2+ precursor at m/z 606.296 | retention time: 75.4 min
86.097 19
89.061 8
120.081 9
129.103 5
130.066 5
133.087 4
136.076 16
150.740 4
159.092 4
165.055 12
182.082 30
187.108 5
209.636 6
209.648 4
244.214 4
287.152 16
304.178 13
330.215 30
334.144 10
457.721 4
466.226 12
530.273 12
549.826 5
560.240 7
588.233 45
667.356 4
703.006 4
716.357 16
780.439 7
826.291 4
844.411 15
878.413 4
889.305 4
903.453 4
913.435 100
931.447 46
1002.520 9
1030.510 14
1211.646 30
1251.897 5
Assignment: FRPEWQSVY (confidence 0.99)
Modified residues: none; Molecular formula: C58H78N14O15; Calculated mass: 1210.5771 Da; Matched intensity: 58%; Backbone bonds with an ion: 6 of 8; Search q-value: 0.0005; Source protein: NEDD4-binding protein 2-like 2 (N4BP2L2, Q92802); Location: 264-272; Protein's organism: Homo sapiens; Observed mass: 1210.577 Da
Peak assignments:
immonium F: 120.081
immonium Y: 136.076
immonium W: 159.092
y(1): 182.082
int. SV: 187.108
b(2)-NH3: 287.152
b(2): 304.178
b(7)²⁺: 466.226
b(4): 530.273
b(5): 716.357
b(6): 844.411
a(7): 903.453
b(7)-H2O: 913.435
b(7): 931.447
a(8): 1002.520
b(8): 1030.510

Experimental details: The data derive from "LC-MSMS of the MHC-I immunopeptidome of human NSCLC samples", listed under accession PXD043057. Organism of origin: Homo sapiens. Sample details: material: lung tumor tissue; clinical group: non-small cell lung carcinoma; extract: MHC class I immunoprecipitation (W6/32), eluted peptides. Peptides analyzed as is, no protease digest. Data were collected on orbitrap.